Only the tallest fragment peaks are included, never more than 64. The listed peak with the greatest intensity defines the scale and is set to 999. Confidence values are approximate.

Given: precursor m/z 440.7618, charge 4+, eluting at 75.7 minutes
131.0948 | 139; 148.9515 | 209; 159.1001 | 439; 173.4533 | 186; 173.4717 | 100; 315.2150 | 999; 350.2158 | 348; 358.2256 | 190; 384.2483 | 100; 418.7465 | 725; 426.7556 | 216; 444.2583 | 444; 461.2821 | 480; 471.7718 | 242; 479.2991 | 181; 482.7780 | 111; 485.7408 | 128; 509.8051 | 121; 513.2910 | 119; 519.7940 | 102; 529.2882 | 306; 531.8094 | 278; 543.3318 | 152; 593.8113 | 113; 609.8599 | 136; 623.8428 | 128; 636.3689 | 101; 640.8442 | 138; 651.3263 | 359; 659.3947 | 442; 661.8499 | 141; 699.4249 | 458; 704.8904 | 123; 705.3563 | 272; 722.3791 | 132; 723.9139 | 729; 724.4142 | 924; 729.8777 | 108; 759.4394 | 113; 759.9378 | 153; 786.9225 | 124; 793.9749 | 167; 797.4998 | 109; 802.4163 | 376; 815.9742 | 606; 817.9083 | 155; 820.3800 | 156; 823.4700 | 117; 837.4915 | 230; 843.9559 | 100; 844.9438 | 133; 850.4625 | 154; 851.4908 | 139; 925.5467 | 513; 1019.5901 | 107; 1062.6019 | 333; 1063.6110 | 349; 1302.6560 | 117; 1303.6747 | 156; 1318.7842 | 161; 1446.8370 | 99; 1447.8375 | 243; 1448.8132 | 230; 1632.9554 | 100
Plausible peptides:
1. VLLYPPPQHRVEAIK (99%)
Mods: none; Calculated mass: 1759.0145 Da; Backbone bonds with an ion: 8 of 14; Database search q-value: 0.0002; From protein: Brefeldin A-inhibited guanine nucleotide-exchange protein 3 (Arfgef3, Q3UGY8); Position in protein: 350-364; Protein's organism: Mus musculus; Order not fixed by the main ion series: V1-P7
Ion assignments:
131.0948	z1
315.2150	z3
350.2158	z6²⁺
418.7465	z7²⁺
444.2583	z4
482.7780	z8²⁺
531.8094	c9²⁺
543.3318	z5
609.8599	c10²⁺
659.3947	c11²⁺
699.4249	z6
723.9139	c12²⁺
724.4142	c12²⁺ 13C
759.4394	c13²⁺
759.9378	c13²⁺ 13C
797.4998	c7
815.9742	c14²⁺
837.4915	z7+H
925.5467	c8
1062.6019	c9
1063.6110	c9 13C
1446.8370	c12

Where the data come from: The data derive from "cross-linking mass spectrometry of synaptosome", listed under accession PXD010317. The sample derives from Mus musculus. Proteolytic enzyme: trypsin. Acquisition: ETD on LTQ Orbitrap Elite.